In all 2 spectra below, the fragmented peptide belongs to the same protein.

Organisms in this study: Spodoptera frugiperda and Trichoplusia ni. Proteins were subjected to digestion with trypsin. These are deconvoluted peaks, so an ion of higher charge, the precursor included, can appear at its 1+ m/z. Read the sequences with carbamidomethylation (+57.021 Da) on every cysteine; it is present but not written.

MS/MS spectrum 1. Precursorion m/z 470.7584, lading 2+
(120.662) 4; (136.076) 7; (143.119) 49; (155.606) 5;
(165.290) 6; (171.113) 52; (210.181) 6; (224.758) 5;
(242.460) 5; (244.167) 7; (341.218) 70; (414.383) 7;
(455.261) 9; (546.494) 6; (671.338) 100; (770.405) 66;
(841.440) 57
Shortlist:
1. VAVSENPPK: 99%
Assigned peaks:
671.338 y6+
341.218 y3+
770.405 y7+
841.440 y8+
171.113 b2+
143.119 a2+
455.261 y4+
244.167 y2+

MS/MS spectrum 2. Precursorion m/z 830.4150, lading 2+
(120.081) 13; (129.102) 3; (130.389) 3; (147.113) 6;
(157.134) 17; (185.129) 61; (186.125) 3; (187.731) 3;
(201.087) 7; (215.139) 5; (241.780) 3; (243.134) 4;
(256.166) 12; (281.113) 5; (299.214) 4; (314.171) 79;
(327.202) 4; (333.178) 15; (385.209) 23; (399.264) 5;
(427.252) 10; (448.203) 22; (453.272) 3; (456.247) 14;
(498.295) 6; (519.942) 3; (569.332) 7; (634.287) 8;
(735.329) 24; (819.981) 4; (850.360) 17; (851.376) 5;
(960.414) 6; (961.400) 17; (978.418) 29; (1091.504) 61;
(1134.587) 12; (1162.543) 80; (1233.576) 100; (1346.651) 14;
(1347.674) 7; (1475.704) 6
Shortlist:
1. IAEIAALQDTWDGEK: 99%
Assigned peaks:
1233.576 y11+
1162.543 y10+
314.171 b3+
185.129 b2+
1091.504 y9+
978.418 y8+
735.329 y6+
385.209 internal AEIA
448.203 y4+
961.400 y8-NH3+
850.360 y7+
157.134 a2+
333.178 y3+
1346.651 y12+
256.166 internal IAA
427.252 b4+
634.287 y5+
201.087 internal AE
569.332 b6+
147.113 y1+
498.295 b5+
960.414 y8-H2O+
1475.704 y13+
215.139 internal EI-CO
399.264 a4+
243.134 internal EI
129.102 y1-H2O+

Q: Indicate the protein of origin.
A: Ubiquitin carboxyl-terminal hydrolase (LOC113501723, A0A7E5WEZ2, Trichoplusia ni).

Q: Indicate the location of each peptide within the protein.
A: IAEIAALQDTWDGEK (156-170), VAVSENPPK (788-796).

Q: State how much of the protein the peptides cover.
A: 24 out of 807 residues (3%).